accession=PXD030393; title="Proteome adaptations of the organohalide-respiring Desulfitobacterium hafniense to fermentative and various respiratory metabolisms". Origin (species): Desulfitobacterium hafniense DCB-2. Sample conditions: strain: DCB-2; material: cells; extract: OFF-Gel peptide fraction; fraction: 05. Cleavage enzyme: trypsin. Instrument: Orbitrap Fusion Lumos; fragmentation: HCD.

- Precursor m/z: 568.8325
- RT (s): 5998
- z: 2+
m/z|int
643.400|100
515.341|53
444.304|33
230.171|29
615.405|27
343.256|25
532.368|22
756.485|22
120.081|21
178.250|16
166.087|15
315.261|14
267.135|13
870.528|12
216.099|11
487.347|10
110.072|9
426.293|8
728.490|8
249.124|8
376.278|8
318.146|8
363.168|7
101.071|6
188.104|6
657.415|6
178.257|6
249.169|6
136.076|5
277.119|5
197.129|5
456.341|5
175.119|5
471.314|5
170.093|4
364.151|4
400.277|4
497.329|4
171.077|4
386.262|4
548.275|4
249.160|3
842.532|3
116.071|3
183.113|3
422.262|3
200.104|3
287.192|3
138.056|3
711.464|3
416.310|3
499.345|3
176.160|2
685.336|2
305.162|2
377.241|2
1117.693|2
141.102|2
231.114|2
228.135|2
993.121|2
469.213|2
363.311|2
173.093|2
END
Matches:
  [TMT6plex]-ITAQLNTF - 99%
Molecular formula: C49[13C]4H86N11[15N]O15
Bond coverage: 7 of 7
Source protein: Extracellular solute-binding protein family 3 (Dhaf_2296, B8FT93)
Protein positions: 164-171
Organism: Desulfitobacterium hafniense
Observed mass: 1135.650 Da
Termini: one end was not made by the enzyme
Identified fragments: 643.400 = b4, 515.341 = b3, 444.304 = b2, 230.171 = tag ion, 615.405 = a4, 343.256 = b1, 756.485 = b5, 120.081 = Imm-F, 166.087 = y1, 315.261 = a1, 267.135 = y2, 870.528 = b6, 216.099 = internal NT, 487.347 = a3, 426.293 = b2-H2O, 728.490 = a5, 249.124 = y2-H2O, 363.168 = y3-H2O, 101.071 = Imm-Q, 188.104 = internal NT-CO, 364.151 = y3-NH3, 497.329 = b3-H2O, 842.532 = a6, 200.104 = internal AQ, 416.310 = a2, 228.135 = internal LN, 173.093 = internal TA